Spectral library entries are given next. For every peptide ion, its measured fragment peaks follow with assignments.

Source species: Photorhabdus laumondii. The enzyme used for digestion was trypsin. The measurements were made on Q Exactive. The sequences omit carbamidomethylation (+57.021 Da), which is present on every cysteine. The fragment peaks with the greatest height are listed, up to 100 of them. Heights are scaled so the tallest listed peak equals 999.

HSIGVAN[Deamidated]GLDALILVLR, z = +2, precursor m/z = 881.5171
129.103 133
130.086 43
136.076 139
143.118 78 "int IG-CO"
147.113 60
156.077 48
169.134 86
171.113 50 "int IG"
173.129 129 "int SI-CO"
175.119 266 "y1"
185.129 64 "int AL"
185.165 53 "int LV-CO"
187.072 46 "int AN[Deamidated]"
197.104 100 "a2"
197.129 94
199.109 60
199.181 46
201.088 43
201.124 153 "int SI"
207.088 76 "b2-H2O"
211.145 45
213.160 49 "int LV"
215.139 52
216.099 48
217.137 93
225.099 999 "b2"
228.135 45 "int GVA"
229.119 57 "int LD"
242.151 49
245.077 45
258.146 111 "int SIG"
269.114 46
284.163 47
286.141 55 "int VAN[Deamidated]"
288.203 83 "y2"
289.162 43
290.164 153
300.157 48 "int LDA"
302.163 99
311.173 51
320.172 93 "b3-H2O"
338.182 292 "b3"
387.272 45 "y3"
395.203 173 "b4"
465.234 76
466.283 171 "a5"
476.263 100 "b5-H2O"
494.273 374 "b5"
500.358 61 "y4"
521.250 79
537.319 50 "a6"
547.302 98 "b6-H2O"
565.311 205 "b6"
594.291 47
602.767 53
603.297 72
607.247 80
636.282 50
662.324 78 "b7-H2O"
678.283 107
680.338 205 "b7"
695.372 57
714.340 48
731.369 68
751.292 63
762.366 48
791.361 68
797.560 219 "y7"
844.451 88
850.442 42 "b9"
865.343 97
872.514 484 "precursor-H2O++"
897.440 49
906.393 161
912.599 63 "y8"
965.471 70 "b10"
966.393 175
972.526 59
976.468 77
978.428 81
979.448 52
1019.485 88 "b11-NH3"
1025.681 55 "y9"
1043.564 49
1079.475 81
1082.697 524 "y10"
1118.551 70
1135.583 45
1143.053 53
1187.570 78
1197.725 507 "y11"
1199.749 78
1204.523 305
1208.538 46
1268.761 641 "y12"
1367.835 101 "y13"
1368.856 67 "y13 M+1"
1424.854 422 "y14"
1537.939 330 "y15"
1624.977 160 "y16"
Estimated confidence: almost certain, 99%

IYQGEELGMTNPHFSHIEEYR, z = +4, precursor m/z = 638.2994
175.119 78 "y1"
181.097 154
186.087 56 "int QG"
187.072 284 "int GE"
189.069 35 "int GM"
197.129 39
207.125 39 "int PH-CO"
215.139 91 "int EL-CO"
216.098 62 "int TN"
228.134 33
235.120 128 "int PH"
241.082 137 "int EE-H2O"
243.134 37 "int EL"
249.160 791 "a2"
259.093 99 "int EE"
270.107 42
272.105 32 "int GMT-H2O"
275.103 50
277.155 234 "b2"
290.117 36 "int GMT"
292.129 189 "int YQ"
297.121 33 "int QGE-H2O"
298.103 175 "int GEE-H2O"
311.137 30
315.131 74 "int QGE"
316.114 216 "int GEE"
338.183 270 "y2"
349.154 46 "int YQG"
381.142 30
405.213 81 "b3"
409.136 94
411.187 32
423.709 31 "y6++"
426.161 67
427.147 190
429.200 38 "int GEEL"
438.880 74 "y10+++"
444.173 45 "int QGEE"
467.225 110 "y3"
476.214 42
486.785 30
487.286 56
494.223 47
510.912 31
534.811 64
535.312 251
535.814 615
540.232 37
540.761 65 "y8++"
564.760 42
565.010 82
565.258 55
567.266 31
567.592 30
573.264 99 "y14+++"
596.269 228 "y4"
597.263 117 "y4 M+1"
601.267 32
608.855 43
609.286 225 "y9++"
610.958 39 "y15+++"
614.284 37
647.968 38
648.300 63
657.815 755 "y10++"
692.318 29 "a6"
706.326 59 "y11-NH3++"
709.353 135 "y5"
714.837 127 "y11++"
720.321 89 "b6"
747.005 50
752.677 208
756.355 33 "y12-H2O++"
757.341 37
765.361 383 "y12++"
785.344 35
790.391 46
830.881 176 "y13++"
846.411 107 "y6"
850.384 85 "y14-H2O++"
850.883 145 "y14-NH3++"
859.392 999 "y14++"
907.421 55 "y15-NH3++"
915.935 308 "y15++"
933.443 296 "y7"
942.393 46
953.457 35
971.441 68
973.575 50
980.454 137 "y16++"
1044.985 40 "y17++"
1045.478 56 "y17++ M+1"
1049.497 37
1064.979 42 "y18-NH3++"
1070.622 37
1073.487 159 "y18++"
1080.511 339 "y8"
1217.572 92 "y9"
1314.625 222 "y10"
1428.657 40 "y11"
Estimated confidence: almost certain, 99%